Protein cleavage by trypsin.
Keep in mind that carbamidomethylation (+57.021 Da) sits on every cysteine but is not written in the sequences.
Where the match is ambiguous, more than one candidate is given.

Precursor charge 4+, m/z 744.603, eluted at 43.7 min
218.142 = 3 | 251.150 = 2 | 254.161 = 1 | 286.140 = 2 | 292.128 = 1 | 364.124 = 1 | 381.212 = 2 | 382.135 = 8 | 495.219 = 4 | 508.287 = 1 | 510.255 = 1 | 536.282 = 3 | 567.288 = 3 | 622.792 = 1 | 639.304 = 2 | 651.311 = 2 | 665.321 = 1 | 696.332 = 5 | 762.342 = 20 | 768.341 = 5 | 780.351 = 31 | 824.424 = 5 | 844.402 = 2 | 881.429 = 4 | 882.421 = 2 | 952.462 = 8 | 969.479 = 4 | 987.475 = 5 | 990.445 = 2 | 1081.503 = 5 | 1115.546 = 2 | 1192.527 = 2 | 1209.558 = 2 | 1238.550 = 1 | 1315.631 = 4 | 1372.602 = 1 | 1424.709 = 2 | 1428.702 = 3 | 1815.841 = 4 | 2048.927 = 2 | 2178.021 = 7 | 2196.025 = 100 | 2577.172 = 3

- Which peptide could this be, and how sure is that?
  EGVLHEDPRSPEEKYQEAIEEEYAK 99%

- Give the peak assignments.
  251.150 internal-LH
254.161 internal-PR
286.140 b3
292.128 internal-YQ
364.124 internal-HED-H2O
381.212 y3
382.135 internal-HED
495.219 internal-LHED
508.287 a5
510.255 y4
536.282 b5
567.288 internal-PRSPE
639.304 y5
665.321 b6
696.332 internal-PRSPEE
762.342 b7-H2O
768.341 y6
780.351 b7
881.429 y7
952.462 y8
1081.503 y9
1192.527 y10-NH3
1209.558 y10
2178.021 y18-H2O
2196.025 y18
2577.172 y21